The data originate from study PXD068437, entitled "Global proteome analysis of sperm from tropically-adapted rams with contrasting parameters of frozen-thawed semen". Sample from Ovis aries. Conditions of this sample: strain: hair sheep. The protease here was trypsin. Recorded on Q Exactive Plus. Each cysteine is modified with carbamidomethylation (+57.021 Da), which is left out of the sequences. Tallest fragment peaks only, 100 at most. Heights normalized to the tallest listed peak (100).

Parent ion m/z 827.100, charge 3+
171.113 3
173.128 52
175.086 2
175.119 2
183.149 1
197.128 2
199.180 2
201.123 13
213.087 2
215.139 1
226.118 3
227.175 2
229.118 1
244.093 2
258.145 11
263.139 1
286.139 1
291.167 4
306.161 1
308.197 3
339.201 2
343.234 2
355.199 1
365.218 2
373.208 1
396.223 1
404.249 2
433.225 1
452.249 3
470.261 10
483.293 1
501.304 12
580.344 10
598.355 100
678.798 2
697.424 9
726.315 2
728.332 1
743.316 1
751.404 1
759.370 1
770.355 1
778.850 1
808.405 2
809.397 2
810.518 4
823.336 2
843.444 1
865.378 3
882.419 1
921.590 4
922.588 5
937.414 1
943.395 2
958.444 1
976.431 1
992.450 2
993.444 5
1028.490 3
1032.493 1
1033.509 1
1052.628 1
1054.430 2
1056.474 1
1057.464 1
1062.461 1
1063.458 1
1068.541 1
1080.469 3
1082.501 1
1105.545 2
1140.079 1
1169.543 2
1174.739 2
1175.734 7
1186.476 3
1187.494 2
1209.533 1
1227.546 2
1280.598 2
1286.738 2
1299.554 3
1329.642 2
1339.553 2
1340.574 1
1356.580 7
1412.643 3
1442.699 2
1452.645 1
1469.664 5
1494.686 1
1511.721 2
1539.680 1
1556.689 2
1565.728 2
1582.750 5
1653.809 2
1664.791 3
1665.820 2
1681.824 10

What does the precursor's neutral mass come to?
(m/z − 1.00728) × 3 = 2478.278 Da.

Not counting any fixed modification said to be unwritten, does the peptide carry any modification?
No reportable modification.

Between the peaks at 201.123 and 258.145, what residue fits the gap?
The step is 57.022; glycine (G) has residue mass 57.021 and matches it.

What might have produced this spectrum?
TVGLDQAENHQSFEILVPPLGSK - near certain, 99%

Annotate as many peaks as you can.
598.355 y6, 173.128 a2, 201.123 b2, 501.304 y5, 258.145 b3, 580.344 y6-H2O, 697.424 y7, 810.518 y8, 291.167 y3, 308.197 int(PPL), 452.249 int(PPLGS), 171.113 int(GL), 365.218 int(PPLG), 1556.689 b14, 244.093 int(DQ), 197.128 int(VP), 404.249 y4, 1286.738 y12, 227.175 int(IL), 199.180 int(IL-CO), 1280.598 b12, 229.118 int(LD), 778.850 b14 2+, 286.139 int(GLD), 1052.628 y10, 1539.680 b14-NH3, 355.199 int(PLGS), 1140.079 y21 2+, 483.293 y5-H2O